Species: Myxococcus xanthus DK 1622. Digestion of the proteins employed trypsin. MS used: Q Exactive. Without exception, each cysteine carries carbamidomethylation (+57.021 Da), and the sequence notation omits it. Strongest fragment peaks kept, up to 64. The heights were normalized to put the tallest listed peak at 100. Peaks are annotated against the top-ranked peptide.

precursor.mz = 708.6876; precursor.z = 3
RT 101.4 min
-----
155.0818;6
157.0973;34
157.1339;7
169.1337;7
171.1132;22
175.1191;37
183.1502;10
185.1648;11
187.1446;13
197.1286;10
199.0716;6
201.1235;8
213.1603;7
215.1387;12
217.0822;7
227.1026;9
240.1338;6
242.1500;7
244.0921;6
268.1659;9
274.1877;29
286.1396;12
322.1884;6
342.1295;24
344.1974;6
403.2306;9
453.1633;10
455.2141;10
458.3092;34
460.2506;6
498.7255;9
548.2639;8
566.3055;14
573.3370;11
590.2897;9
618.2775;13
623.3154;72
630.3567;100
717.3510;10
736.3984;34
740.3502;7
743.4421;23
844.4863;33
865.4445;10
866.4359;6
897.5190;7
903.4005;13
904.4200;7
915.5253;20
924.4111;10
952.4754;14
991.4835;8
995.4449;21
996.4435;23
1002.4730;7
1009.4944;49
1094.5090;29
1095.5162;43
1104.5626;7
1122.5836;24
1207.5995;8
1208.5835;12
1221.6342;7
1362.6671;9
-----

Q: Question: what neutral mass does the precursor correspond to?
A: Using (m/z − 1.00728) × 3, the mass is 2123.041 Da.

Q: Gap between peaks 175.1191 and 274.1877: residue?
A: The separation is 99.0686, consistent with valine (V) at residue mass 99.0684.

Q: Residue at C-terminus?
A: The residue is arginine (R).

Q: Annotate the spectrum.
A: 175.12 [y1 +R], 274.19 [y2 +V], 403.23 [y3 +E], 623.32 [y5 +GY], 736.40 [y6 +L], 865.44 [y7 +E], 952.48 [y8 +S], 1009.49 [y9 +G], 1122.58 [y10 +L], 157.10 [b2 +GV], 286.14 [b3 +E], 740.35 [b7], 903.40 [b8 +Y], 1002.47 [b9 +V], 991.48 [y9-H2O], 1104.56 [y10-H2O], 342.13 [internal-PED], 455.21 [internal-VEPE], 618.28 [internal-PEDLY], 717.35 [internal-PEDLYV]

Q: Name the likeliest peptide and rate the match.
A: GVEPEDLYVLGSELGYEVR
Confidence: very strong
Likely co-fragmented peptide: AVDDGIHTADVLATLGDALVR, 3+, precursor 708.04. Ions: 171.11 [b2], 458.31 [y4], 573.34 [y5], 630.36 [y6], 743.44 [y7], 844.49 [y8], 915.53 [y9], 995.44 [b10], 1094.51 [b11], 1207.60 [b12]